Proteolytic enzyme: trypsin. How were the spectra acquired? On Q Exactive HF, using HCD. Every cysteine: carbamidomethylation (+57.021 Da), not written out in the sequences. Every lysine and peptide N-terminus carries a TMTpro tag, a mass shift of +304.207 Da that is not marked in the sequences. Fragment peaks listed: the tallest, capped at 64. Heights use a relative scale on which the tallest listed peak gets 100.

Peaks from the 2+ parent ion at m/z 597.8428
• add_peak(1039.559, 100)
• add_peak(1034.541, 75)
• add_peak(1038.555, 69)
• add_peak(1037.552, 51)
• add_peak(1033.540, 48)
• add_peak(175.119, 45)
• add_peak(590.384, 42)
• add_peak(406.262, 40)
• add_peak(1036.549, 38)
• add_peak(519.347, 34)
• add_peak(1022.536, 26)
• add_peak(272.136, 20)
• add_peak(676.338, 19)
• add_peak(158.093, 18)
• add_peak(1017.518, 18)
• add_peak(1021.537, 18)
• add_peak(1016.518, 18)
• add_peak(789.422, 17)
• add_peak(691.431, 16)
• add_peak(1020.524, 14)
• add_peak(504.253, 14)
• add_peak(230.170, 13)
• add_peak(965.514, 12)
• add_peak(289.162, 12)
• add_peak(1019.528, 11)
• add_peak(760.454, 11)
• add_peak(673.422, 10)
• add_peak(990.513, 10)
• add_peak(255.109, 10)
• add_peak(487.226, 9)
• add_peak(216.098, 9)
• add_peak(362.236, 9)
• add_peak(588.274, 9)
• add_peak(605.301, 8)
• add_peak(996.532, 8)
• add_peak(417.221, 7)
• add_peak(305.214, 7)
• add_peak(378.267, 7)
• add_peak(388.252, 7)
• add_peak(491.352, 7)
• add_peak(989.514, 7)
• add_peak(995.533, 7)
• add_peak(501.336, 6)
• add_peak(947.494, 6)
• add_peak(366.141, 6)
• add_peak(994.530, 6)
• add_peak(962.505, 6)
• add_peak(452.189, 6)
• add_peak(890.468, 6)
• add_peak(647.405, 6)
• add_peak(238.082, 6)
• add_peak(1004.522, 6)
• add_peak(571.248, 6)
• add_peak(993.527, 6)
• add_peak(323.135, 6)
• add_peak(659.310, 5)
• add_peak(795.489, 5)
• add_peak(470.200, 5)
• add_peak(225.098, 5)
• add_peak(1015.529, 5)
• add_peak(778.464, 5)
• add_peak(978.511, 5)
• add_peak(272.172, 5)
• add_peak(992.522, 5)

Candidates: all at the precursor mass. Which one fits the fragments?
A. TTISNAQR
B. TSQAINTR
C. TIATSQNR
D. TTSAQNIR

The answer is C.

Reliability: high
Peak assignments: 175.119 y(1), 289.162 y(2), 417.221 y(3), 504.253 y(4), 605.301 y(5), 676.338 y(6), 789.422 y(7), 406.262 b(1), 519.347 b(2), 590.384 b(3), 691.431 b(4), 778.464 b(5), 158.093 y(1)-17, 272.136 y(2)-17, 487.226 y(4)-17, 588.274 y(5)-17, 659.310 y(6)-17, 501.336 b(2)-18, 673.422 b(4)-18, 760.454 b(5)-18, 378.267 a(1), 491.352 a(2), 305.214 whole tag